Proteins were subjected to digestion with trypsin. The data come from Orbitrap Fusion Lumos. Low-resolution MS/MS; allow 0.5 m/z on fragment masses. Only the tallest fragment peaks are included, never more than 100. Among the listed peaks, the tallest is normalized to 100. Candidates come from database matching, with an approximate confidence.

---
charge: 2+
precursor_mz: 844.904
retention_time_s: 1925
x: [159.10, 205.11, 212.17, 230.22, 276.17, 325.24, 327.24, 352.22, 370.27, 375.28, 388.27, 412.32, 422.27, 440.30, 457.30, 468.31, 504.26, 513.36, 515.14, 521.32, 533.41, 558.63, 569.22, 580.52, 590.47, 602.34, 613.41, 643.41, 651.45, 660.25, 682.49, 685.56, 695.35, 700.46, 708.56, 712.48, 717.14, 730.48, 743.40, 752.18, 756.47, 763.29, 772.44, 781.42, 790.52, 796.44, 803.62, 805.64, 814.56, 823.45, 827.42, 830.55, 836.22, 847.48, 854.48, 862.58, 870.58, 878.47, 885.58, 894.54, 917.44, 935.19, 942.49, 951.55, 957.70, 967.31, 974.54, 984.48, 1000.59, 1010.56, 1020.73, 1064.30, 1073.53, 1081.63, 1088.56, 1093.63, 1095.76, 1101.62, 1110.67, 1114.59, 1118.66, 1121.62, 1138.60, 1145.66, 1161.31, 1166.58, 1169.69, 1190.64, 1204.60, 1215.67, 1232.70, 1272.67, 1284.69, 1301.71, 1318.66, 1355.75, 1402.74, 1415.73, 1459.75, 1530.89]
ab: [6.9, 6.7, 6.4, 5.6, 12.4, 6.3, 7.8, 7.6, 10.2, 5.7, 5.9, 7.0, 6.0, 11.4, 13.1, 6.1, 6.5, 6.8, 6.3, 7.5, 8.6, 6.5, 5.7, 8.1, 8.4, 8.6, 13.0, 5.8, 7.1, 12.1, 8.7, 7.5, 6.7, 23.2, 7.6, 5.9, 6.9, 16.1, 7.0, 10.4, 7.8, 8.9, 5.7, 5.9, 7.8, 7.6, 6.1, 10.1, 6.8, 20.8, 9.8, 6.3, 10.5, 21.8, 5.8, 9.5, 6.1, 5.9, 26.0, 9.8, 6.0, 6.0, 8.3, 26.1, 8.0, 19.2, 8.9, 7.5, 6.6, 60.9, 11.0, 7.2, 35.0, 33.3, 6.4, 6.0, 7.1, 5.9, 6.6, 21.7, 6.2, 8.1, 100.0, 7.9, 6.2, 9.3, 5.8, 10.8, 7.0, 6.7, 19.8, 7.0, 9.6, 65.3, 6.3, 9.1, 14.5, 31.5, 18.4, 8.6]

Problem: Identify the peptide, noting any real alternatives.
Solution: SAAGTYGAYFSRPGNGI
Est. probability: 99%

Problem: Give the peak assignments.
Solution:
mz,ion
159.10,b2
212.17,b3-H2O
230.22,b3
370.27,b5-H2O
388.27,b5
440.30,y5-NH3
457.30,y5
533.41,b6-H2O
613.41,y6
682.49,y7-H2O
700.46,y7
730.48,y14(2+)
830.55,y8-NH3
836.22,parent-H2O(2+)
847.48,y8
1010.56,y9
1081.63,y10
1121.62,y11-NH3
1138.60,y11
1204.60,a12
1215.67,b12-NH3
1232.70,b12
1284.69,y12-NH3
1301.71,y12
1402.74,y13
1459.75,y14
1530.89,y15

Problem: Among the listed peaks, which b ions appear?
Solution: b2, b3, b5 and b12.

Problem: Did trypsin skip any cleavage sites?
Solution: The peptide contains none.

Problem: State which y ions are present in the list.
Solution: y5, y6, y7, y8, y9, y10, y11, y12, y13, y14 and y15.

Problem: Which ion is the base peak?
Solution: m/z 1138.60 is due to y11, that is, the last 11 residues (GAYFSRPGNGI), charge 1+.